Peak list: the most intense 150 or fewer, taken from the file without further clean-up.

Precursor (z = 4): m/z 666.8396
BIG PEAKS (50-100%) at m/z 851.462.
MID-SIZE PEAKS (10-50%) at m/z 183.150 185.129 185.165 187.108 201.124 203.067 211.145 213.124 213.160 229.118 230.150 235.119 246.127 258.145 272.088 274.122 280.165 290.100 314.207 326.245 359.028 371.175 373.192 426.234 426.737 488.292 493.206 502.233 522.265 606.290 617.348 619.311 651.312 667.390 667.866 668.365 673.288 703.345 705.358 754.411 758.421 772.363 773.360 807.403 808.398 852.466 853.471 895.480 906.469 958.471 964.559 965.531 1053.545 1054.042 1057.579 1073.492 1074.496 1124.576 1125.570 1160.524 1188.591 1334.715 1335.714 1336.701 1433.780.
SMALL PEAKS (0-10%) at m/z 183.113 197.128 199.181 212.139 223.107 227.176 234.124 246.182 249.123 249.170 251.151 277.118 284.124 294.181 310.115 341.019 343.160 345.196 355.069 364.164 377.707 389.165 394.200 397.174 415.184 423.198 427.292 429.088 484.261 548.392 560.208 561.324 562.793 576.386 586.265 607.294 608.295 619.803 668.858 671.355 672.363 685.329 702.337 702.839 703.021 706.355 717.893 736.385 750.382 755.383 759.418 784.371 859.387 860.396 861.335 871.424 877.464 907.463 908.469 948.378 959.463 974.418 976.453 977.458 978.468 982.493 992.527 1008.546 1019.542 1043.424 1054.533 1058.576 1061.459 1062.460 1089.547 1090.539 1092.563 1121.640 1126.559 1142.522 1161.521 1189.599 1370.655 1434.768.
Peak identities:
246.18 y2
617.35 y5
754.41 y6
377.71 y6²⁺
851.46 y7
426.23 y7²⁺
1124.58 y9
562.79 y9²⁺
1334.72 y11
1433.78 y12
1053.55 y18²⁺
258.15 b2
230.15 a2
272.09 internal-SDS-H2O
290.10 internal-SDS
310.12 internal-GDH
364.16 internal-PHE
371.18 internal-PIC[+57.0215]
389.17 internal-SDSV
423.20 internal-GDHI
484.26 internal-PIC[+57.0215]L
493.21 internal-PHEE
606.29 internal-PHEEL
705.36 internal-PHEELV
426.74 y7²⁺ 13C
607.29 internal-PHEEL 13C
706.36 internal-PHEELV 13C
852.47 y7 13C
853.47 y7 13C2
1054.04 y18²⁺ 13C
1125.57 y9 13C
1335.71 y11 13C
Assignment: [+57.0215]-LSDSVSYGDHIVPIC[+57.0215]LPHEELVK, 30%
Precursor neutral mass: 2663.329 Da

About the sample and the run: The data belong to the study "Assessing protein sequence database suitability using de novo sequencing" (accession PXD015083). The study evaluates automated de novo peptide sequencing as a way to judge whether tandem mass spectra contain peptide spectra and whether a protein sequence database suits a sample from unsequenced species or mixed communities. Various samples were analysed, including human cells, nematodes, insects, cave bear bone, fish hydrogel and glacial silt; this run is the ampullae of Lorenzini hydrogel from a little skate. The sample: organism: Leucoraja erinacea (little skate); material: ampullae of Lorenzini hydrogel; extract: tryptic digest, MCX solid phase extraction. Digestion enzyme: trypsin. Precursors were fragmented using HCD.